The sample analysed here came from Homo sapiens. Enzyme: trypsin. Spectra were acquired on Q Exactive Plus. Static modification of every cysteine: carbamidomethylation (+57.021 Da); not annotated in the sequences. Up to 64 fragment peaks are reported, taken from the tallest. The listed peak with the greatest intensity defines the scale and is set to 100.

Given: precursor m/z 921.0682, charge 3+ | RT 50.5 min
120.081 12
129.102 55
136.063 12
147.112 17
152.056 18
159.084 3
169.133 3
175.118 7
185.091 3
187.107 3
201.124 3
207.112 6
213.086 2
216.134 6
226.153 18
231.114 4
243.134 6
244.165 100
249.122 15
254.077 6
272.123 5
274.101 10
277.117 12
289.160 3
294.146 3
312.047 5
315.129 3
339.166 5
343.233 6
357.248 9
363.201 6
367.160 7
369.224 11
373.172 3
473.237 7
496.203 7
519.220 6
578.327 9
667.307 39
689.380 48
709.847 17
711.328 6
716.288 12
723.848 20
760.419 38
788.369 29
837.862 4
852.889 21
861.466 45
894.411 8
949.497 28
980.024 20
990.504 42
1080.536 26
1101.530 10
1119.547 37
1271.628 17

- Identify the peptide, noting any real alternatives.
  #1 KSFSKEELMS(+79.97)S(+79.97)DLEETAGSTSIPK (confidence 0.99)

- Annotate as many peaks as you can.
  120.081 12 Imm-F
129.102 55 y1-H2O
136.063 12 unknown
147.112 17 y1
152.056 18 unknown
159.084 3 unknown
169.133 3 unknown
175.118 7 unknown
185.091 3 unknown
187.107 3 unknown
201.124 3 int SI
207.112 6 unknown
213.086 2 unknown
216.134 6 b2
226.153 18 y2-H2O
231.114 4 unknown
243.134 6 int EL
244.165 100 y2
249.122 15 unknown
254.077 6 unknown
272.123 5 unknown
274.101 10 unknown
277.117 12 unknown
289.160 3 unknown
294.146 3 unknown
312.047 5 unknown
315.129 3 unknown
339.166 5 unknown
343.233 6 unknown
357.248 9 y3
363.201 6 b3
367.160 7 unknown
369.224 11 unknown
373.172 3 unknown
473.237 7 unknown
496.203 7 unknown
519.220 6 unknown
578.327 9 b5
667.307 39 unknown
689.380 48 y7
709.847 17 unknown
711.328 6 unknown
716.288 12 b12-H3PO4(2+)
723.848 20 unknown
760.419 38 y8
788.369 29 unknown
837.862 4 unknown
852.889 21 unknown
861.466 45 y9
894.411 8 unknown
949.497 28 b8
980.024 20 unknown
990.504 42 y10
1080.536 26 b9
1101.530 10 y11-H2O
1119.547 37 y11
1271.628 17 unknown

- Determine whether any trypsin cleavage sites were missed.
  Total missed: 2 (after K1 and K5).

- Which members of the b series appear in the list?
  b2, b3, b5, b8 and b9.

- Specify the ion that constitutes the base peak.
  m/z 244.165 represents y2, namely the last 2 residues (PK), charge 1+.